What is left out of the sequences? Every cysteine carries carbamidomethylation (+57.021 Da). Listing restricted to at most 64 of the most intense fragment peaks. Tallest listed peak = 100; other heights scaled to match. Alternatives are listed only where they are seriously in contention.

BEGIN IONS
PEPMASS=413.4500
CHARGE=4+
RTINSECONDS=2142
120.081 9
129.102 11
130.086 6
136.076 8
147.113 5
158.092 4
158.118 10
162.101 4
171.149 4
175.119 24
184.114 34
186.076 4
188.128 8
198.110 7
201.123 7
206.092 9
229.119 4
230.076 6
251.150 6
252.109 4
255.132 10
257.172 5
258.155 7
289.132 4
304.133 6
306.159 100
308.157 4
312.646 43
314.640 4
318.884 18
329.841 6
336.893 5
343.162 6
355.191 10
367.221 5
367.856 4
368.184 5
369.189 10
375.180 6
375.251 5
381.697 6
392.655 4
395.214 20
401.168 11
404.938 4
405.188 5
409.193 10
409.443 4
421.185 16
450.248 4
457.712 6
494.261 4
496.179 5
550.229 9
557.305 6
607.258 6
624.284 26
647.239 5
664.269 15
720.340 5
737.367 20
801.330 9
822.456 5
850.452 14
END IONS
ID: RTHNDIIHNEN(+0.98)MR
How sure: near certain
Mass error: +1.0 ppm
Share of listed intensity explained: 70%
From protein: Ezrin (EZR, P15311)
Precursor neutral mass: 1649.771 Da
Residues whose order the peaks leave open: R1-T2
Matched peaks:
175.119	y1+
306.159	y2+
421.185	y3+
550.229	y4+
664.269	y5+
801.330	y6+
401.168	y6++
457.712	y7++
258.155	b2+
395.214	b3+
198.110	b3++
255.132	b4++
624.284	b5+
312.646	b5++
737.367	b6+
369.189	b6++
850.452	b7+
494.261	b8++
329.841	b8+++
367.856	b9+++
158.092	y1-NH3+
289.132	y2-NH3+
647.239	y5-NH3+
392.655	y6-NH3++
607.258	b5-NH3+
304.133	b5-NH3++
720.340	b6-NH3+
367.221	a3+
822.456	a7+
409.193	precursor-NH3++++
201.123	internal DI-CO
229.119	internal DI
230.076	internal ND
251.150	internal IH
252.109	internal HN
343.162	internal NDI
496.179	internal HNEN(+0.98)
409.443	precursor-NH3++++ iso1

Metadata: The material is from Homo sapiens. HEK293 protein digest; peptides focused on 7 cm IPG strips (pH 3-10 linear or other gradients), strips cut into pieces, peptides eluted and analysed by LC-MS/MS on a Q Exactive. Proteins were cut into peptides with trypsin. Frag. method: HCD.